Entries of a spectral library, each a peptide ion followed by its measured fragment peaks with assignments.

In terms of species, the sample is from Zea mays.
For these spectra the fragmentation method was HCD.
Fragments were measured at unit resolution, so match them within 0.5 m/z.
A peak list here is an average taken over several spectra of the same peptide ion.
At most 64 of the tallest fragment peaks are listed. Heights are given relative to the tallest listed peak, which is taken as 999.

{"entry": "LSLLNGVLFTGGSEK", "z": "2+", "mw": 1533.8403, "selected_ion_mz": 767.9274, "mzs": [147.13, 171.16, 172.09, 271.10, 367.17, 384.16, 399.22, 420.15, 459.35, 477.18, 478.14, 579.40, 581.30, 725.35, 839.39, 994.50, 995.48, 1108.54, 1109.64, 1221.62, 1422.88], "intensities": [190, 165, 101, 196, 158, 160, 216, 168, 60, 501, 85, 128, 187, 710, 310, 789, 270, 999, 421, 419, 27], "ion": ["y1", "", "", "", "", "", "a4", "y4", "y5-H2O", "y5", "y5 M+1", "", "b6-NH3", "y7", "", "y10", "y10 M+1", "y11", "y11 M+1", "y12", ""]}
P(correct): 99%

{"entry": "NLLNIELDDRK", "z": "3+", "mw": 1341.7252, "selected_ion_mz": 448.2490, "mzs": [129.35, 130.15, 135.96, 138.22, 141.15, 147.16, 155.13, 175.06, 183.11, 197.20, 199.21, 200.15, 201.19, 209.43, 211.19, 215.19, 228.19, 239.50, 243.09, 253.24, 279.27, 290.17, 294.23, 296.26, 297.27, 303.29, 307.20, 323.46, 324.31, 334.29, 341.33, 351.16, 357.19, 379.28, 388.23, 405.26, 413.51, 418.30, 419.29, 421.34, 437.14, 444.68, 486.35, 489.42, 501.95, 515.34, 518.45, 533.34, 534.37, 537.75, 538.50, 558.52, 615.37, 616.34, 629.47, 646.44, 647.43, 757.45, 760.51, 775.54, 776.48, 785.46, 888.50, 1002.61], "intensities": [271, 93, 130, 104, 158, 87, 364, 233, 430, 72, 120, 999, 159, 103, 130, 129, 546, 77, 79, 85, 72, 227, 76, 109, 72, 249, 166, 195, 107, 71, 102, 76, 82, 141, 79, 80, 108, 513, 99, 86, 74, 70, 189, 116, 145, 78, 155, 405, 115, 80, 145, 74, 181, 181, 92, 507, 222, 186, 70, 621, 152, 83, 197, 96], "ion": ["", "", "", "", "", "y1", "", "", "", "", "", "a2", "", "", "b2-NH3", "", "b2", "", "", "", "", "", "", "", "", "y2", "", "", "", "", "b3", "", "", "y6-H2O++", "y6++", "", "", "y3", "y3 M+1", "", "", "y7++", "", "", "y8++", "y4-H2O", "", "y4", "y4 M+1", "", "", "y9++", "", "", "", "y5", "y5 M+1", "y6-H2O", "", "y6", "y6 M+1", "", "y7", "y8"]}
P(correct): 99%

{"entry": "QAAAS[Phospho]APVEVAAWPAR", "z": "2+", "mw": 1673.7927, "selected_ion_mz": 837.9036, "mzs": [130.18, 136.11, 169.06, 175.15, 183.10, 184.05, 185.12, 197.22, 201.13, 203.25, 212.20, 226.10, 245.03, 252.02, 254.10, 272.15, 297.16, 325.09, 326.23, 343.19, 349.27, 362.70, 382.31, 394.11, 395.03, 425.17, 426.15, 437.14, 438.14, 465.31, 478.26, 479.39, 489.69, 496.53, 505.01, 523.48, 529.25, 536.53, 539.41, 543.63, 593.18, 600.25, 601.22, 633.23, 647.50, 661.29, 671.34, 672.20, 687.38, 718.19, 731.43, 749.23, 759.40, 769.52, 770.49, 790.41, 829.30, 899.59, 963.66, 998.69, 1003.09, 1095.63, 1096.59, 1166.63], "intensities": [92, 108, 192, 115, 116, 150, 102, 100, 287, 117, 103, 130, 182, 109, 165, 138, 270, 308, 321, 882, 131, 101, 104, 327, 105, 190, 127, 377, 102, 414, 155, 92, 153, 123, 110, 95, 262, 95, 122, 101, 94, 288, 165, 118, 104, 161, 360, 140, 91, 91, 213, 161, 117, 139, 312, 225, 246, 249, 109, 123, 97, 999, 410, 94], "ion": ["", "", "", "y1", "b2-NH3", "", "", "", "", "", "", "", "", "", "b3-NH3", "", "", "b4-NH3 or y3-H2O", "", "y3", "", "", "", "", "", "", "", "", "", "", "", "", "", "", "", "", "y4", "", "", "", "", "y5", "", "", "", "", "y6", "y6 M+1", "", "", "", "", "", "", "y7", "", "", "y8", "", "", "", "y10", "y10 M+1", "y11"]}
P(correct): 99%

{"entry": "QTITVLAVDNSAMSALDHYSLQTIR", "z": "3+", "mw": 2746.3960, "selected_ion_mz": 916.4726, "mzs": [140.31, 175.17, 185.21, 194.18, 201.18, 202.20, 212.19, 213.19, 230.17, 298.26, 308.20, 325.28, 343.23, 389.35, 397.32, 408.34, 409.31, 410.31, 426.34, 427.35, 507.41, 508.40, 509.45, 517.44, 525.41, 526.38, 638.50, 702.66, 717.52, 768.32, 803.74, 847.20, 880.58, 881.58, 904.28, 905.14, 910.95, 961.79, 962.64, 1011.32, 1012.18, 1017.62, 1018.65, 1037.82, 1046.86, 1047.66, 1094.49, 1103.45, 1104.26, 1132.69, 1133.67, 1152.89, 1153.70, 1203.45, 1204.27, 1245.74, 1246.73, 1316.76, 1317.75, 1403.82, 1404.81, 1534.86, 1535.83, 1605.91], "intensities": [166, 213, 287, 154, 143, 153, 387, 188, 342, 157, 146, 315, 153, 175, 160, 226, 730, 154, 265, 347, 223, 403, 205, 169, 289, 190, 145, 176, 438, 150, 155, 258, 447, 200, 467, 218, 430, 668, 208, 649, 225, 797, 351, 167, 999, 346, 172, 953, 389, 514, 281, 270, 141, 346, 146, 360, 247, 296, 203, 490, 393, 295, 214, 150], "ion": ["", "y1", "", "", "", "a2", "b2-H2O", "", "b2", "", "", "b3-H2O", "b3", "y3", "", "", "", "", "b4-H2O", "", "", "", "", "y4", "b5-H2O", "", "b6-H2O", "y12++", "y6", "y13++", "y14++", "y15++", "y7", "y7 M+1", "y16++", "", "", "y17++", "", "y18++", "", "y8", "y8 M+1", "", "y19++", "", "", "y20++", "", "y9", "y9 M+1", "y21++", "", "y22++", "", "y10", "y10 M+1", "y11", "y11 M+1", "y12", "y12 M+1", "y13", "y13 M+1", "y14"]}
P(correct): 99%

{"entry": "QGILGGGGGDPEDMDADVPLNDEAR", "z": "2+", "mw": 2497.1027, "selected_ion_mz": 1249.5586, "mzs": [168.11, 204.16, 227.22, 367.36, 401.25, 452.31, 481.38, 490.39, 566.34, 604.40, 605.45, 623.34, 627.39, 717.48, 742.53, 774.36, 794.53, 795.51, 797.56, 812.47, 814.51, 815.52, 855.46, 874.48, 913.57, 914.59, 988.43, 1045.51, 1099.64, 1100.66, 1135.61, 1214.65, 1215.75, 1240.91, 1241.61, 1345.69, 1346.62, 1460.75, 1461.77, 1686.83, 1687.87, 1688.87], "intensities": [47, 58, 36, 47, 93, 47, 33, 80, 45, 64, 28, 31, 32, 26, 33, 84, 127, 70, 60, 79, 999, 310, 49, 24, 312, 112, 23, 38, 158, 109, 24, 98, 45, 128, 49, 95, 72, 56, 40, 263, 185, 71], "ion": ["b2-H2O", "", "", "", "", "b5-NH3", "", "y4", "b7-NH3", "y5", "y5 M+1", "b8-NH3", "", "y6", "", "", "b10-H2O", "", "y7-NH3", "b10", "y7", "y7 M+1", "", "", "y8", "y8 M+1", "", "", "y10", "y10 M+1", "b13-H2O", "y11", "y11 M+1", "precursor-H2O++", "", "y12", "y12 M+1", "y13", "y13 M+1", "y15", "y15 M+1", ""]}
P(correct): 99%

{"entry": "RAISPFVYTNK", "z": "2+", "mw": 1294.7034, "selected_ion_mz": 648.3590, "mzs": [129.41, 130.14, 135.96, 137.08, 143.06, 147.16, 155.03, 175.16, 201.18, 209.20, 219.20, 226.21, 229.18, 243.17, 244.20, 247.12, 261.17, 276.10, 294.25, 345.26, 362.29, 385.15, 386.19, 389.29, 428.44, 438.29, 456.22, 467.93, 509.48, 525.29, 529.35, 533.45, 534.50, 575.40, 603.32, 607.48, 616.12, 630.52, 631.35, 639.66, 640.43, 644.44, 650.47, 672.49, 673.48, 743.56, 744.50, 754.54, 771.54, 772.48, 797.60, 798.51, 824.47, 906.65, 907.66, 934.64, 935.57, 991.64, 1007.74, 1017.64, 1035.63, 1036.67, 1149.72, 1150.64], "intensities": [849, 272, 640, 104, 130, 452, 123, 113, 262, 120, 121, 250, 115, 178, 267, 113, 390, 140, 206, 152, 264, 135, 136, 136, 157, 134, 104, 166, 95, 364, 95, 98, 150, 108, 111, 116, 210, 323, 121, 380, 142, 180, 105, 621, 104, 429, 173, 107, 999, 327, 101, 111, 99, 304, 153, 533, 181, 138, 240, 112, 280, 107, 185, 250], "ion": ["", "y1-NH3", "imm. Y", "", "", "y1", "", "", "", "", "", "", "", "y2-H2O", "y2-NH3", "", "y2", "", "", "y3-NH3", "y3", "", "", "", "b4", "", "", "", "", "y4", "", "", "", "", "", "", "", "", "", "precursor-H2O++", "", "a6", "", "b6", "b6 M+1", "", "", "b7-NH3", "y6 or b7", "", "", "", "", "", "", "b8", "b8 M+1", "", "", "b9-H2O", "b9", "b9 M+1", "b10", ""]}
P(correct): 99%